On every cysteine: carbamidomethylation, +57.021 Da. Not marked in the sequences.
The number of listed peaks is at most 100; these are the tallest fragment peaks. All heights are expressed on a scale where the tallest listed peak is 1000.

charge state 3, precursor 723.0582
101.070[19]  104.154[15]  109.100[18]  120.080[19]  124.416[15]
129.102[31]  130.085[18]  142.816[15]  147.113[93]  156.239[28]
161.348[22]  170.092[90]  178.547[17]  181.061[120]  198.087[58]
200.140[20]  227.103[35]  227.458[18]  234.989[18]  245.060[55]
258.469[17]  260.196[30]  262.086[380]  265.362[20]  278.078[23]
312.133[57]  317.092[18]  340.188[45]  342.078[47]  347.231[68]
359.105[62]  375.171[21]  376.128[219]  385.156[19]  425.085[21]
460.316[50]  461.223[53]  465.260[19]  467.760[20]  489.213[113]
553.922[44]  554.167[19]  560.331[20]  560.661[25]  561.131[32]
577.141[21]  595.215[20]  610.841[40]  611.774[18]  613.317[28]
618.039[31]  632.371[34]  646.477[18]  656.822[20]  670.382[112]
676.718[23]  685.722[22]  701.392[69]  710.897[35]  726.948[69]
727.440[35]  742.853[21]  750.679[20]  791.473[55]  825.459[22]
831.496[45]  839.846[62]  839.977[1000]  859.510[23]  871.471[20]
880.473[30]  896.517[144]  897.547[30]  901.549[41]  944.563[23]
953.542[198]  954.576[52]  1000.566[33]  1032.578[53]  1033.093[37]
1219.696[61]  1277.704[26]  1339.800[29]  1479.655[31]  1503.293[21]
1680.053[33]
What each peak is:
* 147.113 = y1 +K
* 260.196 = y2 +I
* 347.231 = y3 +S
* 460.316 = y4 +I
* 670.382 = y12++
* 839.977 = y15++ +PEI
* 896.517 = y16++ +L
* 953.542 = y17++ +N
* 262.086 = b2 +NM[+15.9949]
* 376.128 = b3 +N
* 489.213 = b4 +L
* 129.102 = y1-H2O
* 130.085 = y1-NH3
* 727.440 = y7-H2O
* 198.087 = b2-CH4SO
* 245.060 = b2-NH3
* 359.105 = b3-NH3
* 227.103 = internal PE
* 340.188 = internal LPE
* 375.171 = internal M[+15.9949]NL
Assignment: NM[+15.9949]NLPEIPRNINIGDISIK - almost certain, 99%
Chemical formula: C93H159N27O30S | Calculated mass: 2166.1467 Da | Precursor error: +2.8 ppm | Explained intensity: 57% | Bonds covered: 8 of 18 | Residues the ladder does not order: N1-M2, P5-I7, P8-D15

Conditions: Organism(s): Homo sapiens. Protease: trypsin. Fragmentation technique: HCD.